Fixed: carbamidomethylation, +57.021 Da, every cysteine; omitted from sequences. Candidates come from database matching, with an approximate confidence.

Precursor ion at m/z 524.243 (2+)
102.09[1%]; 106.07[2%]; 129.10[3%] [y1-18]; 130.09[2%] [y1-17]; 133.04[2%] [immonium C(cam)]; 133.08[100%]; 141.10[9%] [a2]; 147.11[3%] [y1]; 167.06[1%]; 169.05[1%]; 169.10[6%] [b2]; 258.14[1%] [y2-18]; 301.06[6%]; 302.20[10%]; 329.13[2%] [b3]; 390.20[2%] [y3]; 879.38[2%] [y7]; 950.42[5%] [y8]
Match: PACTEVNEK
Probability: 99%
Modifications: only the fixed ones | Theoretical neutral mass: 1046.4703 Da | Explained intensity: 24% | Backbone bonds with an ion: 5 of 8 | Protein: Eukaryotic translation initiation factor 2 subunit gamma (DASC09_017110, A0AAV5QI75) | Position in protein: 480-488 | Neutral mass: 1046.471 Da | Cleavage: one end was not made by the enzyme

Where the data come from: Sample: Saccharomycopsis capsularis. Proteins were cut into peptides with trypsin. Mass spectrometer: Q Exactive. The software merged each recognised isotope cluster into one peak at charge 1.